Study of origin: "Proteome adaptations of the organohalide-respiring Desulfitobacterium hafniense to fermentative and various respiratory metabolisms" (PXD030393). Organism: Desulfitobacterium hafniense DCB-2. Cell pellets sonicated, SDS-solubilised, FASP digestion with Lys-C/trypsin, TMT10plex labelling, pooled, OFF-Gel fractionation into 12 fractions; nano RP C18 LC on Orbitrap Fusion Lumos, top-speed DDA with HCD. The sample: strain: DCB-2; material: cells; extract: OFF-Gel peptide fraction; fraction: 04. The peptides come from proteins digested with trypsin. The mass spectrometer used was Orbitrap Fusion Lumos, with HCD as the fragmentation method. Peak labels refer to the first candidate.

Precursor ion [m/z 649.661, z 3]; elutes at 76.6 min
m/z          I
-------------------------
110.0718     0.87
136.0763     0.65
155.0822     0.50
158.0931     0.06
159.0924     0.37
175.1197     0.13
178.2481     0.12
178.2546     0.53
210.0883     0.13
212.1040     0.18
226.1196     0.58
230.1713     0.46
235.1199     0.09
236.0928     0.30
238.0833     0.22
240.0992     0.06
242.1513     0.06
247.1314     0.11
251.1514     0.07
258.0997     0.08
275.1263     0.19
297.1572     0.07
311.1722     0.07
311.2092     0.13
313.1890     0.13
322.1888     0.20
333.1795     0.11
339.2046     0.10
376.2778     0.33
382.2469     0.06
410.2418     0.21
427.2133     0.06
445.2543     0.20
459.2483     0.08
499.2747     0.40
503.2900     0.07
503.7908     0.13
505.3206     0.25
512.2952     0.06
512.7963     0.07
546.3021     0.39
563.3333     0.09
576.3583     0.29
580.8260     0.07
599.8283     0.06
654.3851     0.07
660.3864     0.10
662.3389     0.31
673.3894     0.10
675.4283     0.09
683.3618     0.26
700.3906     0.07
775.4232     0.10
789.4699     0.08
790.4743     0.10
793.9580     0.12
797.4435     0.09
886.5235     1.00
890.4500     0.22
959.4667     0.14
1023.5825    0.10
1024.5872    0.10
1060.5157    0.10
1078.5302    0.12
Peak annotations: 175.1197 (y1), 445.2543 (y5), 546.3021 (y6), 683.3618 (y7), 499.2747 (b3), 662.3389 (b4), 775.4232 (b5), 890.4500 (b6), 1078.5302 (b8), 158.0931 (y1-NH3), 333.1795 (y7-H2O^2), 1060.5157 (b8-H2O), 110.0718 (imm. H), 136.0763 (imm. Y), 159.0924 (imm. W), 230.1713 (tag ion)
Leading candidate: (tmt)-GPDYIDTSWHTAAAGR
Estimated confidence: 99%
Runners-up: none found
Formula: C83[13C]4H128N23[15N]O27 | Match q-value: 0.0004 | Protein: Cobyrinate a,c-diamide synthase (cbiA, B8G0R1) | Location: 53-68 | Observed mass: 1945.961 Da